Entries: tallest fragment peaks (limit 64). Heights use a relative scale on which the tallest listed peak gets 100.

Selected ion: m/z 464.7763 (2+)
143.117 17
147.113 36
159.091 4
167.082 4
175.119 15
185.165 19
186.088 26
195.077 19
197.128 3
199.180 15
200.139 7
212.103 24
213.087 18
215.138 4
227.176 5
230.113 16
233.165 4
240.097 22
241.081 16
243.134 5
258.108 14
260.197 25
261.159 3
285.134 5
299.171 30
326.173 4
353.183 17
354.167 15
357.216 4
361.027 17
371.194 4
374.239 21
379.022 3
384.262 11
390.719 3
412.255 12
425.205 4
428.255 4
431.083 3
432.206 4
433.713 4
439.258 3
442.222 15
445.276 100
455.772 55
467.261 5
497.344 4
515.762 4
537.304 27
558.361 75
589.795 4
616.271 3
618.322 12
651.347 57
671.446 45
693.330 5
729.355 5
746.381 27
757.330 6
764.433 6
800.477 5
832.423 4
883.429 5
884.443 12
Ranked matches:
* QELLANIK - very strong
Theoretical neutral mass: 927.5389 Da; Precursor mass error: -1.0 ppm; Protein's organism: Bdellovibrio bacteriovorus; Neutral mass: 927.538 Da
What each peak is: y1+ 147.113, int(AN) 186.088, int(LL-CO) 199.180, int(EL-CO) 215.138, int(LL) 227.176, a2+ 230.113, b2-H2O+ 240.097, b2-NH3+ 241.081, int(EL) 243.134, b2+ 258.108, y2+ 260.197, int(LAN) 299.171, b3-H2O+ 353.183, b3-NH3+ 354.167, y3-NH3+ 357.216, b3+ 371.194, y3+ 374.239, int(LLAN) 412.255, y4-NH3+ 428.255, y4+ 445.276, parent-H2O++ 455.772, b5-H2O+ 537.304, y5+ 558.361, b6-H2O+ 651.347, y6+ 671.446, b7-H2O+ 764.433

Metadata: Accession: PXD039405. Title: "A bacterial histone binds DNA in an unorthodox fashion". Sample details: organism: Bdellovibrio bacteriovorus; material: cells; extract: whole cell extract; method: Q Exactive, HCD, 120 min gradient. The digesting enzyme was trypsin. MS/MS fragmentation: HCD.